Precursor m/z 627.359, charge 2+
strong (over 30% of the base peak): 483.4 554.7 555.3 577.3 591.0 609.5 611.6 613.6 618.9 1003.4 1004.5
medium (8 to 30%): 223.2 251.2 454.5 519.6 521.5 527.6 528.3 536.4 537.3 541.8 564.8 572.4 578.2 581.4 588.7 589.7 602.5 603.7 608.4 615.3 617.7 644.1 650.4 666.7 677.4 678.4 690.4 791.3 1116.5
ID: HIEALLGGPQGR(+6) [very high, 99%]
Modifications: a heavy SILAC label on R12; Elemental formula: C48[13C]6H90N18O16; Cleavages seen: 6 of 11; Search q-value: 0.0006; Protein: Cysteine--tRNA ligase, cytoplasmic (Cars1, Q9ER72); Protein positions: 72-83; Taxon: Mus musculus; Order taken from the database: E3-L5, P9-G11
Fragment assignments: [(223.2, "a2"), (251.2, "b2"), (536.4, "a5"), (537.3, "b11^2+"), (577.3, "y6"), (578.2, "y6 M+1"), (677.4, "b6"), (690.4, "y7"), (791.3, "b8"), (1003.4, "y10"), (1116.5, "y11")]

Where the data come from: Sample from Mus musculus. Recorded for this sample: strain: TtT/GF; material: cultured cells; silac mix: vehicle (light) and SB431542 TGFβ receptor I inhibitor (heavy); fraction: fraction 13. The protein sample was treated with trypsin for digestion. Data were collected on LTQ Orbitrap. Fragment masses are of low resolution, good to about 0.5 m/z.